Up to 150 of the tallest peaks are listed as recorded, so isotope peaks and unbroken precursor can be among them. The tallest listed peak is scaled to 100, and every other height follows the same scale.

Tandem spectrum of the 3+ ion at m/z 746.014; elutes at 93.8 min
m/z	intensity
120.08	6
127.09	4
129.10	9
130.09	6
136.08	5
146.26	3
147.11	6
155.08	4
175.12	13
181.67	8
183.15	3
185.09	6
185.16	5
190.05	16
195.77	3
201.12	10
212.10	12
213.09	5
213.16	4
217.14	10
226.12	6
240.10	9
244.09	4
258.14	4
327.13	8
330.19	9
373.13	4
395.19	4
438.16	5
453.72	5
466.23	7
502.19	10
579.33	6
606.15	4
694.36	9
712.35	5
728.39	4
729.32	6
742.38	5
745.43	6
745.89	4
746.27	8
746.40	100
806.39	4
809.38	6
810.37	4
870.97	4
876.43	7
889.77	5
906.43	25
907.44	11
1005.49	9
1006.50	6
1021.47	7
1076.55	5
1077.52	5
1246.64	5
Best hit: EVTTADLEDQLDPDDLYQR (confidence 90%)
Intensity explained: 25%; Bond coverage: 8 of 18; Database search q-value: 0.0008; From protein: Phenolphthiocerol/phthiocerol polyketide synthase subunit C (ppsC, P96202); Neutral mass: 2235.020 Da; Order not shown by the fragments: E1-D6, L7-L11, Y17-Q18
Matched peaks:
136.08: imm. Y
175.12: y1
201.12: a2
373.13: EDQ internal
453.72: y7²⁺
466.23: y3
579.33: y4
694.36: y5
712.35: b7-H2O
809.38: y6
810.37: y13²⁺
906.43: y7
907.44: y7 iso1
1021.47: y8

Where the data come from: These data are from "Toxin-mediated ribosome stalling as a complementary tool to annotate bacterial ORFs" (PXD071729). Derived from Mycobacterium tuberculosis H37Rv. Peptides were produced with trypsin as the protease. Acquisition was done on Orbitrap Eclipse.